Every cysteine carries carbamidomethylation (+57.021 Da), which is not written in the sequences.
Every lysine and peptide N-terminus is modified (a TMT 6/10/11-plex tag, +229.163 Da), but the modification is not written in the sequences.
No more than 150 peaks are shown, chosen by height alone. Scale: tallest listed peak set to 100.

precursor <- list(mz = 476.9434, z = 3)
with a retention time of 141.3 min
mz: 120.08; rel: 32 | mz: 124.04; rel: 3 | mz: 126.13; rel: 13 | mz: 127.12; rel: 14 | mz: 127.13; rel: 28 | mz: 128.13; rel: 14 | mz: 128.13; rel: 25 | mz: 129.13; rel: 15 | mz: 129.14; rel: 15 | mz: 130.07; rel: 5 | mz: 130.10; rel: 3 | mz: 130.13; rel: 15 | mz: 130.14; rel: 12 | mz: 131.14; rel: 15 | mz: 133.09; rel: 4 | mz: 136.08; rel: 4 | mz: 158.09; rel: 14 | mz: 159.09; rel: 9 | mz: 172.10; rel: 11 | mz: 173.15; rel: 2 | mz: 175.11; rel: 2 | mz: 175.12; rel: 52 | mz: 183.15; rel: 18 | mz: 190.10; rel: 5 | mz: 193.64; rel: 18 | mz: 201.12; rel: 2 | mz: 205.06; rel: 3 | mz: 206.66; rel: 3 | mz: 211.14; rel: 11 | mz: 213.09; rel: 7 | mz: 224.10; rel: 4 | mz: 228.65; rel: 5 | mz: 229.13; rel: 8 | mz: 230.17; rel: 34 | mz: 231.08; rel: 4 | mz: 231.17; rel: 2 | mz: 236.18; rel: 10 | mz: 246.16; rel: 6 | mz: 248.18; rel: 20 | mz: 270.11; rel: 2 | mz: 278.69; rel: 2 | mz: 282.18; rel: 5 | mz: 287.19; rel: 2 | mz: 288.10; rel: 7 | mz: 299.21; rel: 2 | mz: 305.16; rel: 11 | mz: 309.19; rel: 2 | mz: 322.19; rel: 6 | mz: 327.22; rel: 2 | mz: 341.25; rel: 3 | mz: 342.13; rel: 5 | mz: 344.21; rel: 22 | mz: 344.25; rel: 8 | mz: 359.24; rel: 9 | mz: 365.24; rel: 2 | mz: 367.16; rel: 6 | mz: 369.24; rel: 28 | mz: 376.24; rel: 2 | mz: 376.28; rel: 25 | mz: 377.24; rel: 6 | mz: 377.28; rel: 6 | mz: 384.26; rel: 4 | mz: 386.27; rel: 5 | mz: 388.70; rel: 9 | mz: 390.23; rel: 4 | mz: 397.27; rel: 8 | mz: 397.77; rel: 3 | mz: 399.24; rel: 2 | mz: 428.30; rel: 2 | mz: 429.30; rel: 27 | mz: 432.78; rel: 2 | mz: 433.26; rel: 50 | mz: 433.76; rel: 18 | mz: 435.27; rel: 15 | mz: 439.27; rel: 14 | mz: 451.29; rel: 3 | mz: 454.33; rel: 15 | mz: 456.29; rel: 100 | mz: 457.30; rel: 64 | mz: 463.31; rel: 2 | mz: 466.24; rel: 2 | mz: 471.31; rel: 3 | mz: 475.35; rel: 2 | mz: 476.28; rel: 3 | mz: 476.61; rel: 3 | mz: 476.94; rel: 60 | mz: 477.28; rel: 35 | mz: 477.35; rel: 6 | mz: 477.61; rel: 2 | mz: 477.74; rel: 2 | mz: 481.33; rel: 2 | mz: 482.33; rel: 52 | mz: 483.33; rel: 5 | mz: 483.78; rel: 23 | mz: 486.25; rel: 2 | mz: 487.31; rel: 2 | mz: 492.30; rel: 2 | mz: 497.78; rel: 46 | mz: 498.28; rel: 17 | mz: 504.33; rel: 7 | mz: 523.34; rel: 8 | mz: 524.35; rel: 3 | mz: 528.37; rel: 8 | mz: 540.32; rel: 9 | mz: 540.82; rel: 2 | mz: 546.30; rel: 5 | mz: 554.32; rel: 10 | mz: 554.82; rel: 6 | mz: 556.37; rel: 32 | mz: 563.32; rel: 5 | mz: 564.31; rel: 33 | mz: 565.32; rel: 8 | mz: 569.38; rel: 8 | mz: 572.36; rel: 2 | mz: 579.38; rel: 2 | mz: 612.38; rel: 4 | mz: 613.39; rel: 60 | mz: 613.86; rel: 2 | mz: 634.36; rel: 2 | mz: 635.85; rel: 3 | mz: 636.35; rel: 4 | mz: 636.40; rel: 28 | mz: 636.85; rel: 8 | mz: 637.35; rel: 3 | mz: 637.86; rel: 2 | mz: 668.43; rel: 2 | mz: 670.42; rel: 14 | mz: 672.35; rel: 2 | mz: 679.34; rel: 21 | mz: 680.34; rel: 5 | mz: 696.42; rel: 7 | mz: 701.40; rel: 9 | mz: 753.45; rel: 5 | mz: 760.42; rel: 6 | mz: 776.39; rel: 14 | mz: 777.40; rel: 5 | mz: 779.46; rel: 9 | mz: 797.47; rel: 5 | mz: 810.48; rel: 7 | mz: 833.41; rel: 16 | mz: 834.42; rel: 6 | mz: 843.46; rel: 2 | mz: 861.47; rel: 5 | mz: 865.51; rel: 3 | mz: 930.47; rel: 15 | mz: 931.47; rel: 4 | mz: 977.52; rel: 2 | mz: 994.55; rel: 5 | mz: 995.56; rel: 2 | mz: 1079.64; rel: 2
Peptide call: RLPGPDELFR
ID confidence: 99%
Modifications: only the fixed ones
Calculated mass: 1427.8088 Da
Intensity explained: 51%
Bonds covered: 9 of 9
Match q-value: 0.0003
Protein's organism: Homo sapiens
Observed mass: 1427.808 Da
Residues whose order the peaks leave open: none
Labelled peaks:
imm. F: 120.08
reporter: 126.13
reporter: 127.12
reporter: 127.13
reporter: 128.13
reporter: 128.13
reporter: 129.13
reporter: 129.14
reporter: 130.13
reporter: 130.14
reporter: 131.14
y1-NH3: 158.09
y1: 175.12
b1²⁺: 193.64
intact tag: 230.17
intact tag M+1: 231.17
GPD internal: 270.11
y2-NH3: 305.16
y2: 322.19
b4²⁺: 327.22
PDE internal: 342.13
PGPD internal: 367.16
b1: 386.27
y6²⁺: 388.70
b6²⁺: 433.26
b6²⁺ M+1: 433.76
y3: 435.27
p³⁺: 476.94
p³⁺ M+1: 477.28
p³⁺ M+2: 477.61
b2-NH3: 482.33
b2-NH3 M+1: 483.33
b7²⁺: 497.78
b7²⁺ M+1: 498.28
y4-H2O: 546.30
b8²⁺: 554.32
b8²⁺ M+1: 554.82
y4: 564.31
y4 M+1: 565.32
b3-NH3: 579.38
b4-NH3: 636.40
y5: 679.34
y5 M+1: 680.34
y6: 776.39
y6 M+1: 777.40
y7: 833.41
y7 M+1: 834.42
b6: 865.51
y8: 930.47
y8 M+1: 931.47
b7: 994.55
b7 M+1: 995.56

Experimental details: Sample organism: Homo sapiens. The sample: material: lung tissue; clinical group: never-smoker lung adenocarcinoma without EGFR or ALK alteration; extract: tryptic peptides, high-pH reversed-phase fraction, global proteome; fraction: 11. The enzyme used for digestion was trypsin. For these measurements the instrument was Q Exactive and fragmentation was done by HCD.